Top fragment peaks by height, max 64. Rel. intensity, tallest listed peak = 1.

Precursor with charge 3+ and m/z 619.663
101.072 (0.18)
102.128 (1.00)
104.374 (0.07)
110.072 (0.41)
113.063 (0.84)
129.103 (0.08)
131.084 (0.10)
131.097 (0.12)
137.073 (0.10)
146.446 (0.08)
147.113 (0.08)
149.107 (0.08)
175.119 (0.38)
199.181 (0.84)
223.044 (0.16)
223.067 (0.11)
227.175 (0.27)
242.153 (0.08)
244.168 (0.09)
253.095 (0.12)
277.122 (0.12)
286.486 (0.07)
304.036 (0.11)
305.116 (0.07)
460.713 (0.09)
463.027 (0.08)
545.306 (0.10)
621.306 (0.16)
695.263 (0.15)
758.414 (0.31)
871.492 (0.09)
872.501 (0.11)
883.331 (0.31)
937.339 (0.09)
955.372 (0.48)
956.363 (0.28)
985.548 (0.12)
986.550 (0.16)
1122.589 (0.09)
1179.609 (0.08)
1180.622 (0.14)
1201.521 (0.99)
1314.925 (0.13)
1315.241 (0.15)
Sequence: IIQAHDGHNLNVQLER (99%)
Modifications: none
Calculated monoisotopic mass: 1855.9653 Da
Matched intensity: 30%
Bond coverage: 8 of 15
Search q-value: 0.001
Source protein: Energy-dependent translational throttle protein EttA (ettA, P0A9W4)
Precursor neutral mass: 1855.967 Da
Matched peaks:
101.072	Q immonium
110.072	H immonium
175.119	y1
199.181	a2
227.175	b2
545.306	y4
758.414	y6
871.492	y7
985.548	y8
1122.589	y9
1179.609	y10

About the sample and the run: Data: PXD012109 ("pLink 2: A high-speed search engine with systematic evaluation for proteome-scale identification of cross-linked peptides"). The sample was taken from Escherichia coli. Experimental condition: material: periplasmic proteins; medium: M9 medium; mixed: unlabeled and 15N-labeled cells; fraction: 7. Digestion: trypsin. MS/MS on Q Exactive, fragmentation by HCD.